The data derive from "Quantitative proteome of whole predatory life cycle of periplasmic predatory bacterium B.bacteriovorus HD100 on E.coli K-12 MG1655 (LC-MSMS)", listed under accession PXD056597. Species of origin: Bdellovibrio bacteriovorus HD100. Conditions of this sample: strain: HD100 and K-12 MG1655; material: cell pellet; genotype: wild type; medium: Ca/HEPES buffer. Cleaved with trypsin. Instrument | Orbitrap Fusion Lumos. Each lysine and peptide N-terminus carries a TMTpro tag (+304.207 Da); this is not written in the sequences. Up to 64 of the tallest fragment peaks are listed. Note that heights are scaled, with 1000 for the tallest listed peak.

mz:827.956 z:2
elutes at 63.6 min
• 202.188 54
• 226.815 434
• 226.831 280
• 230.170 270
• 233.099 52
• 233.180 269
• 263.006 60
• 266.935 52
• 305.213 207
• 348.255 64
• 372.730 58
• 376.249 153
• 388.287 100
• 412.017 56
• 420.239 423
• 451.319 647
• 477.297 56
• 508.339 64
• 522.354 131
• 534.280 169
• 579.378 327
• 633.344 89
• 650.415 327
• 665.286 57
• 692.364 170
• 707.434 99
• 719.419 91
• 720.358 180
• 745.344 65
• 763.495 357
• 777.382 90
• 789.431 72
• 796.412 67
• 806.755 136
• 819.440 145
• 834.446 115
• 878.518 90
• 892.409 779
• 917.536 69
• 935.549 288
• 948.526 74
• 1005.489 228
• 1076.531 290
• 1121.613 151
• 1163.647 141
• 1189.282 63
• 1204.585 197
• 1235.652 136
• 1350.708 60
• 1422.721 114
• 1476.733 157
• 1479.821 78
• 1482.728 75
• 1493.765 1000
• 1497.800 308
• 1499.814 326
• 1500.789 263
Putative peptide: DNWGDLAQK
How sure: confident
Formula: C61[13C]14H117N15[15N]4O22
Share of listed intensity explained: 48%
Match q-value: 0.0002
Protein match: FecR protein domain-containing protein (Bd2101, Q6MLB3)
Position in protein: 185-193
Protein's organism: Bdellovibrio bacteriovorus
Observed mass: 1653.897 Da
Residues whose order the peaks leave open: none
Fragment annotation:
• 202.188 54 (?)
• 226.815 434 (?)
• 226.831 280 (?)
• 230.170 270 (?)
• 233.099 52 (?)
• 233.180 269 (?)
• 263.006 60 (?)
• 266.935 52 (?)
• 305.213 207 (cleaved tag)
• 348.255 64 (?)
• 372.730 58 (?)
• 376.249 153 (?)
• 388.287 100 (?)
• 412.017 56 (?)
• 420.239 423 (b1)
• 451.319 647 (y1)
• 477.297 56 (?)
• 508.339 64 (?)
• 522.354 131 (?)
• 534.280 169 (b2)
• 579.378 327 (y2)
• 633.344 89 (?)
• 650.415 327 (y3)
• 665.286 57 (?)
• 692.364 170 (a3)
• 707.434 99 (?)
• 719.419 91 (?)
• 720.358 180 (b3)
• 745.344 65 (?)
• 763.495 357 (y4)
• 777.382 90 (b4)
• 789.431 72 (?)
• 796.412 67 (?)
• 806.755 136 (?)
• 819.440 145 (precursor-NH3++)
• 834.446 115 (?)
• 878.518 90 (y5)
• 892.409 779 (b5)
• 917.536 69 (y6-H2O)
• 935.549 288 (y6)
• 948.526 74 (?)
• 1005.489 228 (b6)
• 1076.531 290 (b7)
• 1121.613 151 (y7)
• 1163.647 141 (?)
• 1189.282 63 (?)
• 1204.585 197 (b8)
• 1235.652 136 (y8)
• 1350.708 60 (?)
• 1422.721 114 (?)
• 1476.733 157 (?)
• 1479.821 78 (?)
• 1482.728 75 (?)
• 1493.765 1000 (?)
• 1497.800 308 (?)
• 1499.814 326 (?)
• 1500.789 263 (?)